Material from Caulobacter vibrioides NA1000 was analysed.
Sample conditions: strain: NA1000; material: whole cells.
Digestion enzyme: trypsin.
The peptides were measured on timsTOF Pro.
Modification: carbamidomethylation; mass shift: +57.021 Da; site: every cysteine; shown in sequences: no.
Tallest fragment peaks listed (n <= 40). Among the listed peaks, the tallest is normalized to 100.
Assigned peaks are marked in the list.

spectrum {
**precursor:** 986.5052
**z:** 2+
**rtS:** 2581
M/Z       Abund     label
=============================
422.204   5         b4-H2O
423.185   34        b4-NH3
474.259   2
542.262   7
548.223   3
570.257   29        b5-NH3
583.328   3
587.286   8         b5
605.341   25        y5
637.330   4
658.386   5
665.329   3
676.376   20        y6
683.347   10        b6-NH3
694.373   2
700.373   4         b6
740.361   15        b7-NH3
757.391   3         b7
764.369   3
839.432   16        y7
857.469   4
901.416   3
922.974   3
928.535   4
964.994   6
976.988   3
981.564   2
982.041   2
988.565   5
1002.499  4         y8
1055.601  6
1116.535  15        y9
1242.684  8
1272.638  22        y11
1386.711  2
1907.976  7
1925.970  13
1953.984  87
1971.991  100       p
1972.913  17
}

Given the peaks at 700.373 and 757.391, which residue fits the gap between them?
The gap amounts to 57.018; the matching residue is glycine (G) at residue mass 57.021.

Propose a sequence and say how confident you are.
QPVDFLGVNYYAPAYVR
Chance of being right: 0.99

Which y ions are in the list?
y5, y6, y7, y8, y9 and y11.

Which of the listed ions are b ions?
b5, b6 and b7.

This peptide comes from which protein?
Beta-glucosidase (CCNA_02220, A0A0H3C9V1), residues 318 to 334.